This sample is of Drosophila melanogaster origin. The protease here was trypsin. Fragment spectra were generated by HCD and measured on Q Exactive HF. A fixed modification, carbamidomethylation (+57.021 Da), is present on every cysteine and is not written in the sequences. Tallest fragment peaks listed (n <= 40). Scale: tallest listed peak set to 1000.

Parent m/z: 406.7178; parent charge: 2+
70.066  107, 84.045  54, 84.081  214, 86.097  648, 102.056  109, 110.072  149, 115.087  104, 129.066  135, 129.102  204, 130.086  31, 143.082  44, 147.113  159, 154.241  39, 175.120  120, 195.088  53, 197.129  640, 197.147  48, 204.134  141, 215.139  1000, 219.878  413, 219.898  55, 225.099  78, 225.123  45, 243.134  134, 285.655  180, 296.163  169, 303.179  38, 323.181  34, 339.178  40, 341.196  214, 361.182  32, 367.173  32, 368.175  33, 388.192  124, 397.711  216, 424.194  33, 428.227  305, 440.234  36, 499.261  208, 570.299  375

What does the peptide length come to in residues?
8 residues long.

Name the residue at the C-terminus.
Lysine (K).

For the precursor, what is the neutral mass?
811.421 Da, obtained as 2 × (m/z − 1.00728).

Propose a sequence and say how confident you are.
1) EIAASHGK, 99%

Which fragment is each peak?
147.113 y1 | 204.134 y2 | 341.196 y3 | 428.227 y4 | 499.261 y5 | 570.299 y6 | 285.655 y6++ | 243.134 b2 | 129.102 y1-H2O | 130.086 y1-NH3 | 323.181 y3-H2O | 225.123 b2-H2O | 296.163 b3-H2O | 102.056 a1 | 215.139 a2 | 397.711 prec-H2O++ | 115.087 int. AA-CO | 143.082 int. AA | 195.088 int. HG | 225.099 int. SH | 367.173 int. AASH | 84.045 imm(E-H2O) | 84.081 imm(K-NH3) | 86.097 imm(L/I) | 110.072 imm(H)

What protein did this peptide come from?
LD24679p (Ar5, Q9VHX4), residues 244 to 251.

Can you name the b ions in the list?
b2.

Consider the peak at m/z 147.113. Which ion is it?
The annotation at m/z 147.113 is y1, which stands for the last residue (K), charge 1+.

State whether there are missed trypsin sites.
None present.